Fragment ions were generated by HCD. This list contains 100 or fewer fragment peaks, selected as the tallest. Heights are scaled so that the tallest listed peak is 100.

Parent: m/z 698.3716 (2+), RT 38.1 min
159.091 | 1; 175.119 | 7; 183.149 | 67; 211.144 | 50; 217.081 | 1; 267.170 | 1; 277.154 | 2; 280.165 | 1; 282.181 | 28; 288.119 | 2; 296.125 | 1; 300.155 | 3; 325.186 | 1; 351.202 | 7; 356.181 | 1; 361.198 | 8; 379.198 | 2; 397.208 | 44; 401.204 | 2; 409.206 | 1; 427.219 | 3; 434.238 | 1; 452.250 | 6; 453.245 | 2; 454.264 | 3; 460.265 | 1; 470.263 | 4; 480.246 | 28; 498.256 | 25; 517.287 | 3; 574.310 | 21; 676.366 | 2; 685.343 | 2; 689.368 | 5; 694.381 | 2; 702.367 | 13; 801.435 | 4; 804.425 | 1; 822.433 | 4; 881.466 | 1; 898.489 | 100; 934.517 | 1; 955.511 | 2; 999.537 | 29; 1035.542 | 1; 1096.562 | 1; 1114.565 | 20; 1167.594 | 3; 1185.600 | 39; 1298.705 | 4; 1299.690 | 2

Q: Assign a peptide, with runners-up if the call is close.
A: PLADTPVQGGVWR
Confidence in the match: confident, 99%
Other possibilities: none in contention

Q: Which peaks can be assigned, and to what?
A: 175.12: y1 | 361.20: y2 | 460.27: y3 | 517.29: y4 | 574.31: y5 | 702.37: y6 | 801.44: y7 | 898.49: y8 | 999.54: y9 | 1114.57: y10 | 1185.60: y11 | 211.14: b2 | 282.18: b3 | 397.21: b4 | 498.26: b5 | 694.38: b7 | 822.43: b8 | 1035.54: b11 | 685.34: y6-NH3 | 881.47: y8-NH3 | 1096.56: y10-H2O | 1167.59: y11-H2O | 379.20: b4-H2O | 480.25: b5-H2O | 676.37: b7-H2O | 804.43: b8-H2O | 183.15: a2 | 470.26: a5 | 689.37: precursor-H2O^2 | 217.08: int(DT) | 288.12: int(ADT) | 300.16: int(LAD) | 325.19: int(PVQ) | 401.20: int(LADT) | 159.09: Imm-W

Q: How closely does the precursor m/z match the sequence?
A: m/z (calc) = 698.3726; error = -1.4 ppm.

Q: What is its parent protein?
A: Diphthine methyltransferase (DPH7, Q9BTV6), residues 275 to 287.